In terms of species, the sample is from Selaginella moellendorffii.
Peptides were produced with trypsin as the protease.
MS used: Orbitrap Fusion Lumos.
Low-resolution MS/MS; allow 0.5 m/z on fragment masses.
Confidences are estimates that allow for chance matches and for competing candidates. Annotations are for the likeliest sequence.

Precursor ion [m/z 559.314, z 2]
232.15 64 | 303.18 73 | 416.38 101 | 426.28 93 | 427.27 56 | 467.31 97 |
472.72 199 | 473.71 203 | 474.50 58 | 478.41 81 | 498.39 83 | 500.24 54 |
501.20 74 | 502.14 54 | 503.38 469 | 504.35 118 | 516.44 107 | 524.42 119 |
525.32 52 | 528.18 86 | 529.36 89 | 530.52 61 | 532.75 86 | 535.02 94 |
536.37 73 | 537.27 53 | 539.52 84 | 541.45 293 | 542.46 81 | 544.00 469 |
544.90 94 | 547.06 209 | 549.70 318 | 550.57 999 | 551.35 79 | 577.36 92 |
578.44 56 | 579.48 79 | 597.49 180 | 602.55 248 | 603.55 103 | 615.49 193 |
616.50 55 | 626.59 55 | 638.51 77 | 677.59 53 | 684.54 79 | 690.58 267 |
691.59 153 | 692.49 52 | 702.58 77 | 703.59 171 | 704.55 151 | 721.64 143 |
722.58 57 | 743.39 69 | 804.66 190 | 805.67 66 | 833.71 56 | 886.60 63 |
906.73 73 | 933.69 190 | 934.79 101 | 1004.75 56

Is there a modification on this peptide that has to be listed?
No, nothing to report.

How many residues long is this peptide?
11 residues long.

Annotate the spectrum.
[(232.15, "y2"), (416.38, "y4"), (503.38, "y5"), (602.55, "y6"), (703.59, "y7"), (804.66, "y8"), (933.69, "y9"), (467.31, "y9 2+"), (1004.75, "y10"), (516.44, "b5"), (615.49, "b6"), (702.58, "b7"), (886.60, "b9"), (498.39, "b5-H2O"), (597.49, "b6-H2O"), (684.54, "b7-H2O"), (550.57, "precursor-H2O 2+"), (504.35, "y5 isotope"), (603.55, "y6 isotope"), (616.50, "b6 isotope"), (805.67, "y8 isotope"), (934.79, "y9 isotope")]

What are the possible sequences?
LAETTVSLAGR
Posterior probability: 0.99
Alternative assignments: none found